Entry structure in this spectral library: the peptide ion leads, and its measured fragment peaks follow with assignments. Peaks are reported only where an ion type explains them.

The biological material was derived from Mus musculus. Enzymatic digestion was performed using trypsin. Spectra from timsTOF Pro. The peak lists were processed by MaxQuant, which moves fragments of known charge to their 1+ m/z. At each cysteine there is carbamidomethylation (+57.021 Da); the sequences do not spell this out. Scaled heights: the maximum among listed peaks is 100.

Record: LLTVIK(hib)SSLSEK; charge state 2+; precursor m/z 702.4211
(227.1770,2) b2
(328.2230,9) b3
(363.1864,2) y3
(409.2793,10) b4-H2O
(427.2921,9) b4
(476.2667,2) y4
(489.2785,5) y8^2
(512.3807,2) a5
(522.3656,3) b5-H2O
(528.3359,2) internal-TVIK(hib)
(540.3755,7) b5
(563.3044,10) y5
(580.3317,4) y10-H2O^2
(632.3184,3) y6-H2O
(650.3339,30) y6
(726.5117,2) a6
(736.4965,5) b6-H2O
(754.5023,7) b6
(841.5392,4) b7
(846.4532,2) y7-H2O
(864.4700,36) y7
(910.5591,1) b8-H2O
(977.5522,36) y8
(1041.6562,3) b9
(1076.6210,15) y9
(1159.6624,1) y10-H2O
(1177.6670,44) y10
(1272.7515,1) y11-H2O
(1403.8385,100) p
Assignment confidence: good

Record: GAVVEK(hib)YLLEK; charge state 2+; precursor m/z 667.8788
(327.2021,3) b4
(389.2394,9) y3
(456.2400,3) b5
(495.7782,3) y7-H2O^2
(502.3204,7) y4
(603.8499,22) y9^2
(652.3695,8) b6-H2O
(665.3873,31) y5
(833.4456,14) b7
(879.5153,39) y6
(946.5129,5) b8
(990.5373,13) y7-H2O
(1008.5603,100) y7
(1059.5955,9) b9
(1107.6263,81) y8
(1206.6956,6) y9
Assignment confidence: good